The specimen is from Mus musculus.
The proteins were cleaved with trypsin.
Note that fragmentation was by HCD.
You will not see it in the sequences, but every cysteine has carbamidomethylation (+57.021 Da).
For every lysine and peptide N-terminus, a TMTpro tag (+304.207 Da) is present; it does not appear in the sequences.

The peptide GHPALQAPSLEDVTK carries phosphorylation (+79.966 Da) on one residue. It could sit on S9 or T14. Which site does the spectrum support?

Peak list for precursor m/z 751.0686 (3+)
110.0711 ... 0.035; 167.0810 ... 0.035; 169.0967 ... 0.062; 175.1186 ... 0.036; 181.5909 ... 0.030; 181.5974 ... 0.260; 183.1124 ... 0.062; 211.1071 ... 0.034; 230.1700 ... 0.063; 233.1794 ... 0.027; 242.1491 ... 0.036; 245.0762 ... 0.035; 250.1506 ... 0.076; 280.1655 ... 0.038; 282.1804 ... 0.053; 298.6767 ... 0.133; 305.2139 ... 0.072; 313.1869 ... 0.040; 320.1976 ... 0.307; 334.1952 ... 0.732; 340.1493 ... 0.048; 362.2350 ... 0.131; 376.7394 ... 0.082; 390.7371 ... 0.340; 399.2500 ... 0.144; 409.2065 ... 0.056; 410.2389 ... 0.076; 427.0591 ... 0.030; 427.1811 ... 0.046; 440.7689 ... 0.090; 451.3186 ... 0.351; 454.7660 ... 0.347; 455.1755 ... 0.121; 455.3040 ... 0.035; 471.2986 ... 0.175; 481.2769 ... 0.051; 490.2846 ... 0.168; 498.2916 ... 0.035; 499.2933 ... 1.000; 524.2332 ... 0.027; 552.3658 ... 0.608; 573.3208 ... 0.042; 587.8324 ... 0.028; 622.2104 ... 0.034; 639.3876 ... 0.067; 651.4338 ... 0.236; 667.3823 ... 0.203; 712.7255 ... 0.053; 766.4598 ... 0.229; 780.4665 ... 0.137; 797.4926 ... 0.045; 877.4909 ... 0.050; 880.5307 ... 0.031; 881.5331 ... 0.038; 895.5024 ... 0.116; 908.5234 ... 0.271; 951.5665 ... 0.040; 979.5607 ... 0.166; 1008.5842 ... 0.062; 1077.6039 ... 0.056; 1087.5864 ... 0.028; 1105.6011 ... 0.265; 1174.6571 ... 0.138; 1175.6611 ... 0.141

The observation of y2 at 552.3658, y3 at 651.4338 and y4 at 766.4598 is consistent with S9 and inconsistent with T14. Modification site S9, peptide GHPALQAPS[+79.9663]LEDVTK.

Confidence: high
Labelled peaks:
y1	451.3186
y2	552.3658
y3	651.4338
y4	766.4598
y5	895.5024
y6	1008.5842
b1	362.2350
b2	499.2933
b2++	250.1506
b3++	298.6767
b4	667.3823
b4++	334.1952
b5	780.4665
b5++	390.7371
b6	908.5234
b6++	454.7660
b7	979.5607
b7++	490.2846
y5-H2O	877.4909
y7-H3PO4	1077.6039
y8-H3PO4	1174.6571
y8-H3PO4++	587.8324
b9-H3PO4++	573.3208
a2	471.2986
a4	639.3876
a6	880.5307
a7	951.5665
int(PA)	169.0967
int(LQ)	242.1491
int(ED)	245.0762
int(PAL)	282.1804
int(ALQ)	313.1869
int(PALQ)	410.2389
int(PALQA)	481.2769
int(PS[+79.9663]LED)	622.2104
H immonium	110.0711
whole tag	305.2139
y8-H3PO4 M+1	1175.6611